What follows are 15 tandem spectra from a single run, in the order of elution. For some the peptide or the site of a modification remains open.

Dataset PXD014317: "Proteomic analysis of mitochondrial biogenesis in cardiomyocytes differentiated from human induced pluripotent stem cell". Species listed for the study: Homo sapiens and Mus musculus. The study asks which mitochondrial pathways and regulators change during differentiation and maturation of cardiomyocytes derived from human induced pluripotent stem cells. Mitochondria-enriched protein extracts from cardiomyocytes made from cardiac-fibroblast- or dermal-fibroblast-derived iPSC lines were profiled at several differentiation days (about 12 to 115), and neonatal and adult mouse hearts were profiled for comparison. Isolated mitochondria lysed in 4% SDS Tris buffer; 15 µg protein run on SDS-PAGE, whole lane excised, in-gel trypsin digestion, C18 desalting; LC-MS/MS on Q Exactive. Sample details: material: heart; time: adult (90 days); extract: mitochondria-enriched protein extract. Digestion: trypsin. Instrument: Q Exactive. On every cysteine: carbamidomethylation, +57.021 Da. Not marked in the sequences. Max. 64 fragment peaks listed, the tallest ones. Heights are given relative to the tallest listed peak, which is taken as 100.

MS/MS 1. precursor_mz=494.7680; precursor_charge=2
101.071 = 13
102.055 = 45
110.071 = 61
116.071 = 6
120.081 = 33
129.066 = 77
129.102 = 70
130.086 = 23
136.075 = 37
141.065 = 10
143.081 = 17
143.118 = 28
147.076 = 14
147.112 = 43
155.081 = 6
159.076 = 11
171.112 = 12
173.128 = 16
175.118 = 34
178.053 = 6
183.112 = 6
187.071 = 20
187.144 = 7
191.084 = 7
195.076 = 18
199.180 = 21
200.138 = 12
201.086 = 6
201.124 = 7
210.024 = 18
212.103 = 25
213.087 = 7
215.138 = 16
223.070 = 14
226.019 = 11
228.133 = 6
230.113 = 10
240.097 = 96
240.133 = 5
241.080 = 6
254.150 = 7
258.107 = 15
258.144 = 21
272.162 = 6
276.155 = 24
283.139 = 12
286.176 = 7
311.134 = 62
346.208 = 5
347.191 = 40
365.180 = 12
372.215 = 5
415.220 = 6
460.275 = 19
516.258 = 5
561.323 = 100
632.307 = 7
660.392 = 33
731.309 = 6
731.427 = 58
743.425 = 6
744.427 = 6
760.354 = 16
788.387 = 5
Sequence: QEAVRMVR [possible, 45%]
Peaks accounted for:
ion	m/z
y1	175.118
y4	561.323
y5	660.392
y6	731.427
b2	258.107
b2-18	240.097
b2-17	241.080
b3-18	311.134
a1	101.071
a2	230.113
imm E	102.055

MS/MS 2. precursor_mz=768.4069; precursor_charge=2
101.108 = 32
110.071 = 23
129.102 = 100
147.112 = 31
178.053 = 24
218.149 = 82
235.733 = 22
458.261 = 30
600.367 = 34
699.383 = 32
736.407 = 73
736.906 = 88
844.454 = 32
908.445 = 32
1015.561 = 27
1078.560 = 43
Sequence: KSEIGIAM(ox)GSGTAVAK [probable, 90%]
Backbone bonds with an ion: 4 of 15
Protein: Sarcoplasmic/endoplasmic reticulum calcium ATPase 2 (Atp2a2, O55143)
Peaks accounted for:
ion	m/z
y1	147.112
y2	218.149
y10	908.445
y12	1078.560
b4	458.261
y1-18	129.102
y10-64	844.454
a1	101.108
p-64(2+)	736.407
p-64(2+) M+1	736.906

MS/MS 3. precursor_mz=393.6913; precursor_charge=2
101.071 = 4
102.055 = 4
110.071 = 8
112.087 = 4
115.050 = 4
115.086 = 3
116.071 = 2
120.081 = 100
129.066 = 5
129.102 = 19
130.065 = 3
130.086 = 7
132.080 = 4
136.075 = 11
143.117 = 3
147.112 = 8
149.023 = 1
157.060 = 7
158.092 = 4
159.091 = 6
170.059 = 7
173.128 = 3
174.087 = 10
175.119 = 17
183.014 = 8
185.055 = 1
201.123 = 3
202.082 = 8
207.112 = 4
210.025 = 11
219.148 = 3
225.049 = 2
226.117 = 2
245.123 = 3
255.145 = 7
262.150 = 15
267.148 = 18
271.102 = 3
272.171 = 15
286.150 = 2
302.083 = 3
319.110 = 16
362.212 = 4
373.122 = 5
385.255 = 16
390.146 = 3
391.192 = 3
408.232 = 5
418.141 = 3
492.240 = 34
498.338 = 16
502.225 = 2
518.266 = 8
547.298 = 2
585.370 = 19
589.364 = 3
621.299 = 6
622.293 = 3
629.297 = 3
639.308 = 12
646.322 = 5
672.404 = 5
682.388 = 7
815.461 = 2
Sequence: TNPSDPR [possible, 45%]
Peaks accounted for:
ion	m/z
y1	175.119
y2	272.171
y5(2+)	286.150
y1-17	158.092
y2-17	255.145
imm R-17	112.087

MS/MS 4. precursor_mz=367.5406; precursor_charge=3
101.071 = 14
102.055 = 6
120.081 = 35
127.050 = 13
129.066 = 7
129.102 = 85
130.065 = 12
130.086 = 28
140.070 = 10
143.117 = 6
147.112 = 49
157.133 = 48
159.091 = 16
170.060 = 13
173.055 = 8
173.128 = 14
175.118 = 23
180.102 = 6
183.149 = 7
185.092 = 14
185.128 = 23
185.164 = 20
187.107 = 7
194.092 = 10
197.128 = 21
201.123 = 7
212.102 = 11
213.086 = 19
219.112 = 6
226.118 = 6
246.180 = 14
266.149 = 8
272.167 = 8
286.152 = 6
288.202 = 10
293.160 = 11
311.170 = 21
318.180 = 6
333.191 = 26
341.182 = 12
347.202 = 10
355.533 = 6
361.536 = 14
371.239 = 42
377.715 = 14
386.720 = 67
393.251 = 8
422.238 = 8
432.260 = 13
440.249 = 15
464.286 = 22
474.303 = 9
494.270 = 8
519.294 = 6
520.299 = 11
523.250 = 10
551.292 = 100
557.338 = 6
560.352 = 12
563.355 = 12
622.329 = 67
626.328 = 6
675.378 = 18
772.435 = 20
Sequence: QTVPDKVWK [confident, 99%]
Backbone bonds with an ion: 6 of 8
Protein: Cadherin-13 (Cdh13, Q9WTR5)
Peaks accounted for:
ion	m/z
y1	147.112
y2	333.191
y3	432.260
y4	560.352
y5	675.378
y6	772.435
y6(2+)	386.720
y1-18	129.102
y1-17	130.086
y4-17(2+)	272.167
y6-18(2+)	377.715
b2-18	212.102
b2-17	213.086
b3-18	311.170
b5-18	523.250
a1	101.071
p-18(3+)	361.536
int PDK	341.182
int VPDK	440.249
int PDKVW	626.328
imm W	159.091
Further peaks fit a co-eluting peptide: LAGFTAR [z=2] - y1 175.118, b2 185.128, y3 347.202, y4 494.270, y5 551.292, y6 622.329

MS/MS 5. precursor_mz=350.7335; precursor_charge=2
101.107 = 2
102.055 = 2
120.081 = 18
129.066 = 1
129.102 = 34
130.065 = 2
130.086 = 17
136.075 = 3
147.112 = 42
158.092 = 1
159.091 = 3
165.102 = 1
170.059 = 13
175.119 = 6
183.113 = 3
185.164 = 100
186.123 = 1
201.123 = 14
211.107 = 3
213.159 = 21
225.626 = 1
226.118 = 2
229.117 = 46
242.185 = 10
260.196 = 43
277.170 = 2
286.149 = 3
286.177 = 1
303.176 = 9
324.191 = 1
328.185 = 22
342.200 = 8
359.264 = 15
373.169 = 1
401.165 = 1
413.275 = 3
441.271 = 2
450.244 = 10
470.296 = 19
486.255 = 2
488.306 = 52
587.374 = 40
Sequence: unidentified

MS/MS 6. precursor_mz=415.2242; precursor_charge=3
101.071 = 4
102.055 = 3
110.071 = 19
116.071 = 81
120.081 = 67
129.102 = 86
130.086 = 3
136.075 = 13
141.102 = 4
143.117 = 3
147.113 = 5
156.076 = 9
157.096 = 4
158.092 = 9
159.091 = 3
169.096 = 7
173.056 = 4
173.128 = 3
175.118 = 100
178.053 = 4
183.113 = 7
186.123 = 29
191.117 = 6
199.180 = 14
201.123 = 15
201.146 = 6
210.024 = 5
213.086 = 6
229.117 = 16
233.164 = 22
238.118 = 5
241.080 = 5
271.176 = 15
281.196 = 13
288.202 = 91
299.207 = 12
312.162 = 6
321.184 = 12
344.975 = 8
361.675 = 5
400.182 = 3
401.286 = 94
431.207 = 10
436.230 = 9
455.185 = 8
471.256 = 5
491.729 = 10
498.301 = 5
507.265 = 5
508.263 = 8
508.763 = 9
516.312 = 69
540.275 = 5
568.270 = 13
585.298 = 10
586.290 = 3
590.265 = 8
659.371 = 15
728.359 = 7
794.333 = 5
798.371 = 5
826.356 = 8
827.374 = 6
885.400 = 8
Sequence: GSRQPAMDLLR [likely, 65%]
Peaks accounted for:
ion	m/z
y1	175.118
y2	288.202
y3	401.286
y3(2+)	201.146
y4	516.312
y1-17	158.092
y2-17	271.176
y4-18	498.301
b5-18	508.263
b8-17	826.356
imm Q	101.071

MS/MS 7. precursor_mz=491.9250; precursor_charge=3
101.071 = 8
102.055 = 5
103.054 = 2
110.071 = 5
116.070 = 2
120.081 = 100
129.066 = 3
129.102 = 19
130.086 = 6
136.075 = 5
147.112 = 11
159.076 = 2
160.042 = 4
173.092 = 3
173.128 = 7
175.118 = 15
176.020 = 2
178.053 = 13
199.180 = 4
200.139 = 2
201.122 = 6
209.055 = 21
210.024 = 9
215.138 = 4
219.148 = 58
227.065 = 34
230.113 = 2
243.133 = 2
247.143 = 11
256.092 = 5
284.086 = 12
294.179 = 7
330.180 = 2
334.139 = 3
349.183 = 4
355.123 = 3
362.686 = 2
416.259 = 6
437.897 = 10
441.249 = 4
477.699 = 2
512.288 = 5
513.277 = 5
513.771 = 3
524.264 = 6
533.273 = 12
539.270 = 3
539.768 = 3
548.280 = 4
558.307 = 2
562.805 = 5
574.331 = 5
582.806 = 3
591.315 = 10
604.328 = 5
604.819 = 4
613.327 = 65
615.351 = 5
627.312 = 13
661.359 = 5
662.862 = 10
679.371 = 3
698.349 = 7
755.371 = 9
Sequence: unassigned

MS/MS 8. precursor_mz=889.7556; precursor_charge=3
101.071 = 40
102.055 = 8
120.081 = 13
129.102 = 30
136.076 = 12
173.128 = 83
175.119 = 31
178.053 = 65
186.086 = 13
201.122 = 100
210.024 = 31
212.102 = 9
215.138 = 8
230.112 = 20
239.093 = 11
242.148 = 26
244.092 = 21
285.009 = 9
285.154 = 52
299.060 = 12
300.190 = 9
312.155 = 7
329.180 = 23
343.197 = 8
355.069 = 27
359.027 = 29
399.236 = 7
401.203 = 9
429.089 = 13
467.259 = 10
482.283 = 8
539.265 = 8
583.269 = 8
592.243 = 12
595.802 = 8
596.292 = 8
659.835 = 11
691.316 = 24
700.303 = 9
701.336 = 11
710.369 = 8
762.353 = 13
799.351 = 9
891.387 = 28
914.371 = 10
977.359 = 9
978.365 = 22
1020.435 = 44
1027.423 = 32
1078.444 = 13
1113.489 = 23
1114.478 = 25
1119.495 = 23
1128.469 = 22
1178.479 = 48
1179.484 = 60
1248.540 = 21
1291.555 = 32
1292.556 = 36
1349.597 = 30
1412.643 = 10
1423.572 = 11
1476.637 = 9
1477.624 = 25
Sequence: KKM(ox)ESDLTQLQTEVEEAVQECR [confident, 99%]
Backbone bonds with an ion: 12 of 21
Protein: Myosin-6 (Myh6, Q02566)
Peaks accounted for:
ion	m/z
y1	175.119
y4	592.243
y5	691.316
y6	762.353
y7	891.387
y8	1020.435
y9	1119.495
y10	1248.540
y11	1349.597
b2(2+)	129.102
b9(2+)	539.265
b10(2+)	595.802
b11(2+)	659.835
b12(2+)	710.369
int LTQ	343.197
imm Q	101.071
imm E	102.055

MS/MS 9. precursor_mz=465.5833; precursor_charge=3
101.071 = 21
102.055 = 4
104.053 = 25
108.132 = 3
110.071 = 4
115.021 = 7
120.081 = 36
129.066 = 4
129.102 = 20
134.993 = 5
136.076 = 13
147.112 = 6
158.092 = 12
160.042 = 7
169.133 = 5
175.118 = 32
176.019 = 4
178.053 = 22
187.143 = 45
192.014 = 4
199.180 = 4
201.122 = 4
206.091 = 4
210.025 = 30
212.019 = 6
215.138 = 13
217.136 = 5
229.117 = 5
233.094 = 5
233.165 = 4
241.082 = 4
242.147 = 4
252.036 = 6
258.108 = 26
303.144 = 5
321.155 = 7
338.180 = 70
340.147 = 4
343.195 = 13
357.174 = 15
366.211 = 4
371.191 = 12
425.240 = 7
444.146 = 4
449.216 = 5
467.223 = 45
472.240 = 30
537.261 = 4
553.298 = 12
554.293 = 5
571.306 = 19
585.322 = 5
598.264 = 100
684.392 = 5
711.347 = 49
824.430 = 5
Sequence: TLQEVLIMEYR [confident, 99%]
Backbone bonds with an ion: 9 of 10
Protein: 3-hydroxyisobutyryl-CoA hydrolase, mitochondrial (Hibch, Q8QZS1)
Peaks accounted for:
ion	m/z
y1	175.118
y2	338.180
y3	467.223
y4	598.264
y5	711.347
y6	824.430
b2	215.138
b3	343.195
b4	472.240
b5	571.306
b6	684.392
y1-17	158.092
y2-17	321.155
y3-18	449.216
b5-18	553.298
a2	187.143
int EV-28	201.122
int EV	229.117
int LQ	242.147
int QE	258.108
int QEV	357.174
int LQE	371.191
imm Q	101.071
imm E	102.055
imm M	104.053
imm Y	136.076

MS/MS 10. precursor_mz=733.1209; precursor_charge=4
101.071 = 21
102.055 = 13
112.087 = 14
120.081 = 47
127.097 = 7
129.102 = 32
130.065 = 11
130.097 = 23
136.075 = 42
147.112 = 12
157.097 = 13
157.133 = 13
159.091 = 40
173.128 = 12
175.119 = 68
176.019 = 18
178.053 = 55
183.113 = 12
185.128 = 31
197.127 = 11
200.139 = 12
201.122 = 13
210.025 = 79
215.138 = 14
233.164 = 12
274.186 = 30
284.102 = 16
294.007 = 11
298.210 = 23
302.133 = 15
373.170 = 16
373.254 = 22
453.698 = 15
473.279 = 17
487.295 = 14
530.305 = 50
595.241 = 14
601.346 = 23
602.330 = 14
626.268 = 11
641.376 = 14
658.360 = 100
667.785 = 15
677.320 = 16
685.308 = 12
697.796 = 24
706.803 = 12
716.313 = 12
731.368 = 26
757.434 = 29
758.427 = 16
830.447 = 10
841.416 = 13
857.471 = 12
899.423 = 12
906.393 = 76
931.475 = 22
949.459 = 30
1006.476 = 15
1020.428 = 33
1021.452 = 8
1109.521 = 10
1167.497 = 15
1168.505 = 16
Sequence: VSDAISTQYPVVDHEFDAVVVGAGGAGLR [probable, 90%]
Backbone bonds with an ion: 8 of 28
Protein: Succinate dehydrogenase [ubiquinone] flavoprotein subunit, mitochondrial (Sdha, Q8K2B3)
Peaks accounted for:
ion	m/z
y1	175.119
y5	473.279
y6	530.305
y7	601.346
y8	658.360
y9	757.434
b3	302.133
b4	373.170
int VVV	298.210
int PVVDHE	677.320
imm Q	101.071
imm E	102.055
imm R-17	112.087
imm F	120.081
imm Y	136.075

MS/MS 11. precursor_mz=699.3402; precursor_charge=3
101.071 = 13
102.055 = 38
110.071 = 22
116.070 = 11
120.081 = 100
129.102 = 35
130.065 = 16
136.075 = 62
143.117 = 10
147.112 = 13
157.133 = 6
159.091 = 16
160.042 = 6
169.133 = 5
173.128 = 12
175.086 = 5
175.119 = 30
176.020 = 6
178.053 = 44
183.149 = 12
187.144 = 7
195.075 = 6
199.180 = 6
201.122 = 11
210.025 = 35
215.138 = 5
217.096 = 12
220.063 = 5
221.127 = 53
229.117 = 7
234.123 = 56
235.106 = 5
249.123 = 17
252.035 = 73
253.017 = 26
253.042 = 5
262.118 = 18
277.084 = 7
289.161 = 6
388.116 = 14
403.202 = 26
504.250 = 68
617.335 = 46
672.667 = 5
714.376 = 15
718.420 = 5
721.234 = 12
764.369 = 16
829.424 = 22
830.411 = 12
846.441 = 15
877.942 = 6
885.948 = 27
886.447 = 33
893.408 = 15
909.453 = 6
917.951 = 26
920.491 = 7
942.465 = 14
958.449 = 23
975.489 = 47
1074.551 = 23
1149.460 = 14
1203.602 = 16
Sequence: NFSLRIDEVEEM(ox)LTNNR [confident, 99%]
Backbone bonds with an ion: 11 of 16
Protein: NADH dehydrogenase [ubiquinone] iron-sulfur protein 2, mitochondrial (Ndufs2, Q91WD5)
Peaks accounted for:
ion	m/z
y1	175.119
y2	289.161
y3	403.202
y4	504.250
y5	617.335
y6	764.369
y7	893.408
y15(2+)	917.951
b2	262.118
b7	846.441
b8	975.489
b9	1074.551
b10	1203.602
y15-64(2+)	885.948
b7-17	829.424
b8-17	958.449
a2	234.123
int SL-28	173.128
int LT-28	187.144
int SL	201.122
int LT	215.138
int FS-18	217.096
int ID	229.117
int FS	235.106
int EM(ox)	277.084
imm E	102.055
imm F	120.081
y15-64(2+) M+1	886.447

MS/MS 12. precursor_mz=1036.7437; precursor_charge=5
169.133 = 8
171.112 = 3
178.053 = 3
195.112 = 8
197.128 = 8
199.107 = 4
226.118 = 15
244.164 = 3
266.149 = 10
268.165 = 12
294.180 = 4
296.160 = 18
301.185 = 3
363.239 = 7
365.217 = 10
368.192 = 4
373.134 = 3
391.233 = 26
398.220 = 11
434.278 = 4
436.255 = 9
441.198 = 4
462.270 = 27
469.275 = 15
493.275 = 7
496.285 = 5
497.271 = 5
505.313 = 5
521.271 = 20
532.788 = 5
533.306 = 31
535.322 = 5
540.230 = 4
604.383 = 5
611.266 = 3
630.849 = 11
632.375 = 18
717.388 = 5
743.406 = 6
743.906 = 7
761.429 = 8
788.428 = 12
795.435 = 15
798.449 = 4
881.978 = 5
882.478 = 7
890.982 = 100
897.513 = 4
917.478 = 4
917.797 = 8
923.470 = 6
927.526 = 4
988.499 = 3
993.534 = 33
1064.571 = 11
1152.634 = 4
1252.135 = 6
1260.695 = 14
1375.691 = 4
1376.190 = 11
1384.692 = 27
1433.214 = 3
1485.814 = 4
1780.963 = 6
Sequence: unknown

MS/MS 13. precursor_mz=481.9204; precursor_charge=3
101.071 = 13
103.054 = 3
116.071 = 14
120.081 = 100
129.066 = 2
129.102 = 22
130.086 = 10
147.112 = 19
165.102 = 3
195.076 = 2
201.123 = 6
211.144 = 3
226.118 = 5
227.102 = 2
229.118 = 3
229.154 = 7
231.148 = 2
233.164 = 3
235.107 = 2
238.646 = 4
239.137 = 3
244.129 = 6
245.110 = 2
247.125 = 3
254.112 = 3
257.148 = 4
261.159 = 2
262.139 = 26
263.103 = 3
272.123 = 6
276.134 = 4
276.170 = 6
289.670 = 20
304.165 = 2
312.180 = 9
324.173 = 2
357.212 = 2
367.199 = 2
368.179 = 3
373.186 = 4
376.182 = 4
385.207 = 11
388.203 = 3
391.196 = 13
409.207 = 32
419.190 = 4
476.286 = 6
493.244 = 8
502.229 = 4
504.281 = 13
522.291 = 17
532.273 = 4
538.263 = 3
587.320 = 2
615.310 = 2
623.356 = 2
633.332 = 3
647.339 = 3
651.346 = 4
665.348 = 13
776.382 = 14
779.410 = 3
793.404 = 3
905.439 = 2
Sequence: unassigned

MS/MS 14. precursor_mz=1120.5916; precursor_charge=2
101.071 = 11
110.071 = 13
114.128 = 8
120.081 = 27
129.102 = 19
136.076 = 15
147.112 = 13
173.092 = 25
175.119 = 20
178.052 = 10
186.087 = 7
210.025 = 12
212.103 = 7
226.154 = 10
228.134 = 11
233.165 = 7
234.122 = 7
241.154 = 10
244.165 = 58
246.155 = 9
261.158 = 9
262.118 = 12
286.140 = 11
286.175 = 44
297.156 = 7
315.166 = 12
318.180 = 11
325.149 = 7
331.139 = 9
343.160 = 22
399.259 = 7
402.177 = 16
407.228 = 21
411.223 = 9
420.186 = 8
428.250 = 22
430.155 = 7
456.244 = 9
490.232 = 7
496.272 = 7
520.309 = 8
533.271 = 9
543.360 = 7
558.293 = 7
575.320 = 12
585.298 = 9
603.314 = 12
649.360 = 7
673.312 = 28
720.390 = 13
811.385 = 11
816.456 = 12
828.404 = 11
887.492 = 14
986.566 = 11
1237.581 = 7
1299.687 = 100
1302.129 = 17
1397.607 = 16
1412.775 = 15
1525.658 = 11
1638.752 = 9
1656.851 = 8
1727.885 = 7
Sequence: TALINADELPTDVASGEALLAR [confident, 99%]
Backbone bonds with an ion: 13 of 21
Protein: Spectrin alpha chain, erythrocytic 1 (Spta1, P08032)
Peaks accounted for:
ion	m/z
y1	175.119
y2	246.155
y5	543.360
y8	816.456
y9	887.492
y10	986.566
y13	1299.687
y14	1412.775
y16	1656.851
y17	1727.885
b2	173.092
b3	286.175
b4	399.259
b8	828.404
b5-17	496.272
b8-17	811.385
b12-17	1237.581
int DVA	286.140
int VASG	315.166
int NADE	430.155

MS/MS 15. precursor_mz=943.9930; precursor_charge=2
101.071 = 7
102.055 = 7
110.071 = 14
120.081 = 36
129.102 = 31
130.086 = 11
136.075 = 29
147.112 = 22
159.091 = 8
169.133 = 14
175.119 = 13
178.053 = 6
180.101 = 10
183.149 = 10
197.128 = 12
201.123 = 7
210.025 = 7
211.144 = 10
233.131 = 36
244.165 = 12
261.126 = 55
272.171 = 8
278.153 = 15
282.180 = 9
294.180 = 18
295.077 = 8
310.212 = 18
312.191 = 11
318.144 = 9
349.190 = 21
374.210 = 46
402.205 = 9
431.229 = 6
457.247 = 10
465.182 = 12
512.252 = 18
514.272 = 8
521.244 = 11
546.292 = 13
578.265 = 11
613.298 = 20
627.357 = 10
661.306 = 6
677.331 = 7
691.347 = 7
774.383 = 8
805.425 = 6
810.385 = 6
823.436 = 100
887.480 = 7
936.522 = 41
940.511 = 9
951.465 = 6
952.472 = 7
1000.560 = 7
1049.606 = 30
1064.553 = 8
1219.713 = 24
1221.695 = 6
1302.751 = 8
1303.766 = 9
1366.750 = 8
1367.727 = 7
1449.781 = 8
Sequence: (ac)-MSLRRHIGNPEYLMK [possible, 50%]
Peaks accounted for:
ion	m/z
y1	147.112
y2	278.153
y8	951.465
y9	1064.553
b6	823.436
b7	936.522
b13(2+)	805.425
y1-18	129.102
y1-17	130.086
y2-17	261.126
y3-17	374.210
imm E	102.055
imm H	110.071
imm Y	136.075
y8 M+1	952.472